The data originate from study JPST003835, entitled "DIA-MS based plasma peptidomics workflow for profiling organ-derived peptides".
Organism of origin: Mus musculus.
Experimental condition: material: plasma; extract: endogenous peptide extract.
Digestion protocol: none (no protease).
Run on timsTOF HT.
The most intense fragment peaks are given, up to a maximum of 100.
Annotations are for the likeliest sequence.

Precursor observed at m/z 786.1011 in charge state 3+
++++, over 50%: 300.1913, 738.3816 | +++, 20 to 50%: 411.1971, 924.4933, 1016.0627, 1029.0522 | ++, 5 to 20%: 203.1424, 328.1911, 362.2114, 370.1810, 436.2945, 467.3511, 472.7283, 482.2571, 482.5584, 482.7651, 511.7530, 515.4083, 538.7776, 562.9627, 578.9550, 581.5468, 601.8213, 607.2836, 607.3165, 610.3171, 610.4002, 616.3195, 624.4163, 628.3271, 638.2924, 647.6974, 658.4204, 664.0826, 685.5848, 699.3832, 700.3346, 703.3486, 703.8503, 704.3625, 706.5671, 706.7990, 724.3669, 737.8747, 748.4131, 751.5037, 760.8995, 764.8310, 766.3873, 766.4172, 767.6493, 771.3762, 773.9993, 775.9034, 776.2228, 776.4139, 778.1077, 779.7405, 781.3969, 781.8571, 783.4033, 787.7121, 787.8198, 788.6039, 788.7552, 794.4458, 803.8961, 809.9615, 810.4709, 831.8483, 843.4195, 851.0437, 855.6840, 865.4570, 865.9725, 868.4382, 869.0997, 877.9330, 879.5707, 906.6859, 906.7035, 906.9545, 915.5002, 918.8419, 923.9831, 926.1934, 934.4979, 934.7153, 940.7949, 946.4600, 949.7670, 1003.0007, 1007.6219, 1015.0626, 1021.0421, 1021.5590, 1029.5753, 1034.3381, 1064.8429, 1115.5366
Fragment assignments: 203.1424 -> y(2) | 300.1913 -> y(3) | 328.1911 -> b(3) | 411.1971 -> int. PGQQ | 482.2571 -> b(5) | 607.3165 -> int. PGQQPV | 610.3171 -> b(6) | 738.3816 -> b(7) | 751.5037 -> y(7) | 809.9615 -> y(15)++ | 879.5707 -> y(8) | 923.9831 -> b(17)++ | 934.4979 -> b(9) | 1007.6219 -> y(9) | 1015.0626 -> y(19)++ | 1029.0522 -> b(19)++
Leading candidate: VDLPGQQPVSEQAQQKLPLPAL
How sure: 99%
PTMs: none; Chemical formula: C105H174N28O33; Calculated monoisotopic mass: 2355.2798 Da; Precursor mass error: +0.7 ppm; Bonds covered: 11 of 21; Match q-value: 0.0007; From protein: Alpha-2-antiplasmin (Serpinf2, Q61247); Position in protein: 28-49; Taxon: Mus musculus; Neutral mass: 2355.281 Da; Order taken from the database: V1-L3, P4-G5, P8-V9, S10-A13, K16-L17, P18-L19, A21-L22